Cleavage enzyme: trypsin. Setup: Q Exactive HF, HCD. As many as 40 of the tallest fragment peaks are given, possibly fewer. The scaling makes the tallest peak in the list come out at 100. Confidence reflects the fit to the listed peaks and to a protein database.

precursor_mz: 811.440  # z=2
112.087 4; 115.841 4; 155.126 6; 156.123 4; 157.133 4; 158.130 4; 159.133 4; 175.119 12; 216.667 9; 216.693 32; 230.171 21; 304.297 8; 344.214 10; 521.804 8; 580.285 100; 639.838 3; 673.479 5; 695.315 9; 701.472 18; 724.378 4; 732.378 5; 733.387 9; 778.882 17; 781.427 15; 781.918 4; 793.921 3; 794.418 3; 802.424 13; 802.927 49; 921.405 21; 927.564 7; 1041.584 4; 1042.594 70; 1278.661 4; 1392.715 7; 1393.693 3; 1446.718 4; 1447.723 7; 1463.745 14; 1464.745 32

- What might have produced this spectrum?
  [TMT6plex]-NK[TMT6plex]PEDYQGGR
Confidence: 95%

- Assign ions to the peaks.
  112.087 immonium R-NH3; 175.119 y1; 230.171 intact tag; 344.214 b1; 521.804 b5++; 580.285 y5; 639.838 y9++; 673.479 a2; 695.315 y6; 701.472 b2; 724.378 b9++; 802.424 precursor-H2O++; 802.927 precursor-NH3++; 921.405 y8; 927.564 b4; 1042.594 b5; 1278.661 y9